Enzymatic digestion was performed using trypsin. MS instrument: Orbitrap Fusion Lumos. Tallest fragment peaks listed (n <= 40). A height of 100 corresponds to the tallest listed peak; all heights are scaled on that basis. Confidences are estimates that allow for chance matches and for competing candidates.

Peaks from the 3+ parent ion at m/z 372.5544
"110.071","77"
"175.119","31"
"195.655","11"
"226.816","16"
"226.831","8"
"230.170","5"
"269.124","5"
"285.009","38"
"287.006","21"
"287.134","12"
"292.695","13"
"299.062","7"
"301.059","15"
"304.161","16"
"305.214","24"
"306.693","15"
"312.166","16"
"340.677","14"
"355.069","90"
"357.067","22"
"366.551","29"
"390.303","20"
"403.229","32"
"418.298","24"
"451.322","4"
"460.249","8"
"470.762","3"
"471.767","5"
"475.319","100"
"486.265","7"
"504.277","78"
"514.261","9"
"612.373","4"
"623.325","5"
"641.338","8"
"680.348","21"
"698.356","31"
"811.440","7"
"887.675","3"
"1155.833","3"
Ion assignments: 475.32 is b2; 504.28 is y4; 110.07 is H immonium; 403.23 is y3; 175.12 is y1; 698.36 is y6; 366.55 is parent-H2O^3; 305.21 is tag ion; 418.30 is b1; 680.35 is y6-H2O; 390.30 is a1; 304.16 is y2; 312.17 is y5-H2O^2; 306.69 is b3^2; 340.68 is y6-H2O^2; 287.13 is y2-NH3; 641.34 is y5; 486.27 is y4-H2O; 623.33 is y5-H2O; 612.37 is b3
Candidate peptides:
1) (+304.21)-IGHTVER, very strong
Modified residues: a TMTpro tag on the N-terminus
Molecular formula: C42[13C]7H83N13[15N]2O14
Error: -0.5 ppm
Cleavages seen: 6 of 6
Precursor neutral mass: 1114.641 Da
Residues the ladder does not order: none